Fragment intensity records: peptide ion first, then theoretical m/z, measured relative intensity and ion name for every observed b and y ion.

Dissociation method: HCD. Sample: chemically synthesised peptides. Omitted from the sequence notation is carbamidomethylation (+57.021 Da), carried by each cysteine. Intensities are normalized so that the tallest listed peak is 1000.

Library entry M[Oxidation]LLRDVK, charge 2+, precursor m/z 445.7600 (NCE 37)
[
147.113/1000 (y(1))
246.181/917 (y(2))
261.127/72 (b(2))
323.173/31 (b(5)(2+))
361.208/36 (y(3))
372.242/45 (y(6)(2+))
374.211/39 (b(3))
517.309/127 (y(4))
530.312/40 (b(4))
630.393/570 (y(5))
645.339/590 (b(5))
743.477/195 (y(6))
]

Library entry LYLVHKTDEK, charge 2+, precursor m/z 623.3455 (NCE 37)
[
147.113/173 (y(1))
276.155/262 (y(2))
277.155/1000 (b(2))
379.196/166 (y(6)(2+))
390.239/199 (b(3))
391.182/46 (y(3))
428.730/44 (y(7)(2+))
485.272/87 (y(8)(2+))
485.771/24 (b(8)(2+))
492.230/289 (y(4))
566.803/58 (y(9)(2+))
620.325/341 (y(5))
626.366/44 (b(5))
754.461/41 (b(6))
757.384/526 (y(6))
856.452/241 (y(7))
969.536/190 (y(8))
970.536/148 (b(8))
1132.600/43 (y(9))
]

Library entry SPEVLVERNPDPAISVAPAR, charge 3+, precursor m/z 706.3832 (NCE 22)
[
175.119/151 (y(1))
343.209/148 (y(3))
357.219/130 (y(7)(2+))
413.203/166 (b(4))
414.246/371 (y(4))
441.264/1000 (y(9)(2+))
513.314/234 (y(5))
526.287/204 (b(5))
547.304/142 (y(11)(2+))
600.346/814 (y(6))
618.815/290 (b(11)(2+))
625.356/122 (b(6))
682.376/114 (y(13)(2+))
702.859/260 (b(13)(2+))
713.430/253 (y(7))
746.897/659 (y(14)(2+))
759.402/181 (b(14)(2+))
796.431/708 (y(15)(2+))
852.973/657 (y(16)(2+))
881.520/690 (y(9))
902.507/123 (y(17)(2+))
1024.542/209 (b(9))
1236.622/241 (b(11))
]

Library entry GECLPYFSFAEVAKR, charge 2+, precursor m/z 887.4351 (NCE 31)
[
175.119/60 (y(1))
187.071/60 (b(2))
303.214/20 (y(2))
347.102/671 (b(3))
374.251/45 (y(3))
460.186/29 (b(4))
473.319/55 (y(4))
527.788/23 (y(9)(2+))
557.239/9 (b(5))
602.362/35 (y(5))
609.319/33 (y(10)(2+))
657.846/298 (y(11)(2+))
673.399/75 (y(6))
714.388/44 (y(12)(2+))
720.302/6 (b(6))
820.468/98 (y(7))
867.371/7 (b(7))
907.500/234 (y(8))
1054.568/201 (y(9))
1217.631/94 (y(10))
1314.684/1000 (y(11))
1427.768/33 (y(12))
]

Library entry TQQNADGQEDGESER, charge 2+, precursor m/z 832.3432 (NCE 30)
[
175.119/142 (y(1))
230.114/969 (b(2))
304.162/125 (y(2))
358.172/295 (b(3))
391.194/403 (y(3))
411.167/80 (y(7)(2+))
472.215/157 (b(4))
520.236/66 (y(4))
543.252/242 (b(5))
577.258/597 (y(5))
658.279/93 (b(6))
692.285/420 (y(6))
717.790/243 (y(13)(2+))
781.819/37 (y(14)(2+))
821.327/448 (y(7))
843.359/46 (b(8))
949.386/171 (y(8))
1006.407/1000 (y(9))
1121.434/936 (y(10))
1192.471/572 (y(11))
1306.514/712 (y(12))
1434.573/516 (y(13))
]

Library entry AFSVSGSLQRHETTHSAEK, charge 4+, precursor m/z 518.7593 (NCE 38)
[
147.113/796 (y(1))
219.113/399 (b(2))
276.155/112 (y(2))
306.145/110 (b(3))
347.193/145 (y(3))
434.225/426 (y(4))
527.597/84 (y(14)(3+))
549.267/96 (b(6))
556.608/91 (y(15)(3+))
571.283/162 (y(5))
672.331/121 (y(6))
718.866/154 (y(12)(2+))
762.382/150 (y(13)(2+))
773.379/170 (y(7))
790.892/396 (y(14)(2+))
834.408/1000 (y(15)(2+))
1039.480/88 (y(9))
]

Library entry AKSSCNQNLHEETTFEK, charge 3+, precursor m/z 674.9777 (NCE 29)
[
147.113/184 (y(1))
200.139/232 (b(2))
276.155/43 (y(2))
510.735/49 (y(8)(2+))
570.764/42 (b(10)(2+))
624.299/32 (y(10)(2+))
635.286/55 (b(11)(2+))
745.350/98 (y(12)(2+))
754.362/49 (y(6))
800.855/45 (b(14)(2+))
825.365/90 (y(13)(2+))
868.881/192 (y(14)(2+))
874.389/56 (b(15)(2+))
883.404/159 (y(7))
890.378/75 (b(8))
912.397/1000 (y(15)(2+))
938.910/82 (b(16)(2+))
1003.463/47 (b(9))
1020.463/225 (y(8))
1247.590/64 (y(10))
]

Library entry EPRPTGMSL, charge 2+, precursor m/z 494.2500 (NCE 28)
[
132.102/746 (y(1))
219.134/1000 (y(2))
350.174/19 (y(3))
383.204/40 (b(3))
429.729/38 (y(8)(2+))
581.304/34 (b(5))
605.296/36 (y(6))
638.326/129 (b(6))
769.366/554 (b(7))
856.398/285 (b(8))
858.450/84 (y(8))
]

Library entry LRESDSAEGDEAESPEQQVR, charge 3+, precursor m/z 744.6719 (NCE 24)
[
175.119/136 (y(1))
274.187/75 (y(2))
378.704/436 (y(6)(2+))
402.246/84 (y(3))
422.220/481 (y(7)(2+))
444.707/62 (b(8)(2+))
486.741/41 (y(8)(2+))
522.259/38 (y(9)(2+))
530.305/81 (y(4))
530.731/181 (b(10)(2+))
595.252/323 (b(11)(2+))
601.294/66 (b(5))
630.771/241 (b(12)(2+))
659.347/73 (y(5))
688.326/77 (b(6))
695.292/174 (b(13)(2+))
738.808/149 (b(14)(2+))
756.400/1000 (y(6))
759.363/214 (b(7))
843.432/749 (y(7))
888.406/223 (b(8))
945.427/73 (b(9))
972.474/345 (y(8))
1043.512/129 (y(9))
1059.962/61 (y(19)(2+))
1060.454/145 (b(10))
1189.497/147 (b(11))
1260.534/116 (b(12))
1389.576/120 (b(13))
1476.609/59 (b(14))
]

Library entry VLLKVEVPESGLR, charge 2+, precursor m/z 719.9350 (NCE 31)
[
175.119/326 (y(1))
213.160/521 (b(2))
326.244/137 (b(3))
432.257/113 (y(4))
454.339/103 (b(4))
553.407/238 (b(5))
557.317/439 (y(10)(2+))
613.859/297 (y(11)(2+))
658.352/748 (y(6))
670.401/117 (y(12)(2+))
682.450/129 (b(6))
757.420/347 (y(7))
781.518/161 (b(7))
886.463/909 (y(8))
985.531/1000 (y(9))
1113.626/298 (y(10))
1226.710/139 (y(11))
]

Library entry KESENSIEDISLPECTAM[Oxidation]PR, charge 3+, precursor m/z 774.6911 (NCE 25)
[
173.092/473 (b(3)(2+))
272.172/104 (y(2))
419.207/39 (y(3))
489.213/1000 (y(8)(2+))
516.728/104 (b(9)(2+))
545.755/104 (y(9)(2+))
573.270/38 (b(10)(2+))
591.292/51 (y(5))
616.786/89 (b(11)(2+))
751.323/111 (y(6))
788.378/77 (b(7))
880.365/56 (y(7))
917.421/76 (b(8))
977.418/939 (y(8))
1032.448/172 (b(9))
1090.502/43 (y(9))
1145.532/55 (b(10))
1177.534/51 (y(10))
1232.564/118 (b(11))
1345.648/216 (b(12))
]

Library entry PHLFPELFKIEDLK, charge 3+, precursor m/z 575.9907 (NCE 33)
[
147.113/366 (y(1))
235.119/1000 (b(2))
260.197/998 (y(2))
348.203/166 (b(3))
361.187/17 (b(6)(2+))
373.226/45 (y(6)(2+))
375.224/51 (y(3))
417.729/14 (b(7)(2+))
446.761/55 (y(7)(2+))
495.271/195 (b(4))
503.303/40 (y(8)(2+))
504.266/101 (y(4))
555.311/15 (b(9)(2+))
567.824/20 (y(9)(2+))
592.324/15 (b(5))
611.853/33 (b(10)(2+))
616.350/574 (y(10)(2+))
617.350/311 (y(5))
676.374/50 (b(11)(2+))
689.884/181 (y(11)(2+))
721.367/161 (b(6))
733.888/169 (b(12)(2+))
745.445/226 (y(6))
746.427/190 (y(12)(2+))
790.430/14 (b(13)(2+))
814.956/56 (y(13)(2+))
834.451/160 (b(7))
892.514/179 (y(7))
981.519/125 (b(8))
1005.598/85 (y(8))
1109.614/15 (b(9))
1134.641/49 (y(9))
1231.693/155 (y(10))
1378.762/26 (y(11))
]

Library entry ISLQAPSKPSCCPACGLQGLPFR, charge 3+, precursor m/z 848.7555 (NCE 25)
[
175.119/17 (y(1))
201.123/84 (b(2))
295.176/5 (y(5)(2+))
314.207/17 (b(3))
322.187/6 (y(2))
359.206/8 (y(6)(2+))
415.748/5 (y(7)(2+))
419.240/348 (y(3))
442.266/122 (b(4))
513.303/209 (b(5))
524.274/44 (y(9)(2+))
532.324/29 (y(4))
585.303/6 (b(11)(2+))
589.346/170 (y(5))
608.319/164 (y(11)(2+))
610.356/6 (b(6))
665.318/27 (b(12)(2+))
688.334/47 (y(12)(2+))
697.388/5 (b(7))
713.844/7 (b(13)(2+))
717.404/133 (y(6))
749.363/26 (b(14)(2+))
768.349/17 (y(13)(2+))
811.865/4 (y(14)(2+))
825.483/24 (b(8))
829.378/31 (b(15)(2+))
830.488/37 (y(7))
857.889/26 (b(16)(2+))
860.392/84 (y(15)(2+))
887.510/184 (y(8))
914.431/23 (b(17)(2+))
924.439/30 (y(16)(2+))
967.955/35 (y(17)(2+))
978.460/27 (b(18)(2+))
1006.971/49 (b(19)(2+))
1009.568/9 (b(10))
1016.482/1000 (y(18)(2+))
1047.540/140 (y(9))
1052.000/445 (y(19)(2+))
1063.513/48 (b(20)(2+))
1116.030/134 (y(20)(2+))
1118.578/32 (y(10))
1169.598/26 (b(11))
1172.572/48 (y(21)(2+))
1215.630/155 (y(11))
1216.088/46 (y(22)(2+))
1329.629/69 (b(12))
1375.661/17 (y(12))
1497.719/18 (b(14))
1719.776/23 (y(15))
]

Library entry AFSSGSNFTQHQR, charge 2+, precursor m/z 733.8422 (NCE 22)
[
175.119/66 (y(1))
219.113/84 (b(2))
303.178/214 (y(2))
440.236/188 (y(3))
509.247/57 (y(8)(2+))
537.757/198 (y(9)(2+))
568.295/96 (y(4))
581.273/346 (y(10)(2+))
624.789/1000 (y(11)(2+))
669.343/101 (y(5))
698.324/190 (y(12)(2+))
816.411/108 (y(6))
930.454/79 (y(7))
1074.508/95 (y(9))
1164.507/112 (b(11))
1248.572/217 (y(11))
]